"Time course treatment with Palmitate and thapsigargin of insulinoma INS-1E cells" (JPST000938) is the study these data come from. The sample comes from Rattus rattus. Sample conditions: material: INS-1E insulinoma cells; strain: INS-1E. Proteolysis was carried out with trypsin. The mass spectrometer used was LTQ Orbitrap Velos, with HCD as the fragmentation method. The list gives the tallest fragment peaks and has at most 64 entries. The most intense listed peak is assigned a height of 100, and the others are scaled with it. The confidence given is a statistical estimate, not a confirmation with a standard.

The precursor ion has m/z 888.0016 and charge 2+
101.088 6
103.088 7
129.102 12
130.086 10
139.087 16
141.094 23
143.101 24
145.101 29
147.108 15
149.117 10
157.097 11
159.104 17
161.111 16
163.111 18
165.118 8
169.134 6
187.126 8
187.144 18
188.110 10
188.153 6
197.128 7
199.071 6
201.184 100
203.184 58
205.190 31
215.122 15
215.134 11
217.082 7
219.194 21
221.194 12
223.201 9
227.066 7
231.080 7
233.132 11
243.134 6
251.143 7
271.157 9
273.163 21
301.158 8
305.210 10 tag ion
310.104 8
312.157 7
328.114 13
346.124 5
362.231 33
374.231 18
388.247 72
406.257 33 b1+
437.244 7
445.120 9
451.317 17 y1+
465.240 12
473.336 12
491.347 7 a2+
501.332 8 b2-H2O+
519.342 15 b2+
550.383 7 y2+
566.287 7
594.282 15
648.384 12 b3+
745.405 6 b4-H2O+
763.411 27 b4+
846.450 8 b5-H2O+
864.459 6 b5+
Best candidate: (+304.21)-TIEDTLM(+15.99)TVK(+304.21) (fairly confident, 90%)
Mods: an iTRAQ 8-plex tag on the N-terminus, oxidation on M7 and an iTRAQ 8-plex tag on K10
Theoretical neutral mass: 1774.0008 Da
Precursor mass error: -6.8 ppm
Share of listed intensity explained: 16%
Backbone bonds with an ion: 7 of 9
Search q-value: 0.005
Order taken from the database: L6-T8